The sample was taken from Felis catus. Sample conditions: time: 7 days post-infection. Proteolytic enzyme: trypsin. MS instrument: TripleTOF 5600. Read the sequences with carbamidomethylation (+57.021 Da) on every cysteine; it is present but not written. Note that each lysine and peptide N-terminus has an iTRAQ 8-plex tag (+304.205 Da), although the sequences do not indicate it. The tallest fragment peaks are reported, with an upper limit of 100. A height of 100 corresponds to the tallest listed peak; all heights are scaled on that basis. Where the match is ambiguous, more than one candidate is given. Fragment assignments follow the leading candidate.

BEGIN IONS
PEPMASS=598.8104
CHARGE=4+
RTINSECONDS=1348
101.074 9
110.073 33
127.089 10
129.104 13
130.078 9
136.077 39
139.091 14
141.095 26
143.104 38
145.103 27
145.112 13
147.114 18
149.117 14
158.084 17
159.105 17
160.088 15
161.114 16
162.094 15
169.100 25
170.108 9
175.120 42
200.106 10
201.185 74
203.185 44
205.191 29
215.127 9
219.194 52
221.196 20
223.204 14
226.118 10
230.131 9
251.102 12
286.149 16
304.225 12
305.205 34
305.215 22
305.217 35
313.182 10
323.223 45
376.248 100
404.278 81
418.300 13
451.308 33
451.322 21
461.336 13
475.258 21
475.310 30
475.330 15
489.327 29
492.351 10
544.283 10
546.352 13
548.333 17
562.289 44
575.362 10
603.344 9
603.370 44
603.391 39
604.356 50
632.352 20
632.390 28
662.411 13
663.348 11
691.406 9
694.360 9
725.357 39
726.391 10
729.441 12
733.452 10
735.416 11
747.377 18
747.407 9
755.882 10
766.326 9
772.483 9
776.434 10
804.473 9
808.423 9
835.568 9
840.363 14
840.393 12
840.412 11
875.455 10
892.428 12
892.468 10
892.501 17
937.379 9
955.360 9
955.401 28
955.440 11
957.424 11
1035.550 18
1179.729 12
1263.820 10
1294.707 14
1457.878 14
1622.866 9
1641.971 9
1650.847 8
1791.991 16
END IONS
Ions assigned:
175.120 y1 +R
475.258 y4 +TAQ
562.289 y5 +S
725.357 y6 +Y
840.393 y7 +D
955.401 y8 +D
694.360 y9 2+ +K
376.248 b1 +A
489.327 b2 +I
604.356 b3 +D
691.406 b4 +S
892.468 b6 +SN
286.149 y2-NH3
544.283 y5-H2O
875.455 b6-NH3
1650.847 b10-NH3
461.336 a2
136.077 Y immonium
Peptide call: AIDSSNLKDDYSTAQR, probability 0.90
Molecular formula: C87[13C]14H166N28[15N]2O36
Calculated monoisotopic mass: 2391.2491 Da
Intensity explained: 24%
Bonds covered: 12 of 15
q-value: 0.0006
From protein: PCI domain-containing protein 2 (PCID2, A0ABI8A9M3)
Position in protein: 194-209
Residues the ladder does not order: S5-N6, T13-Q15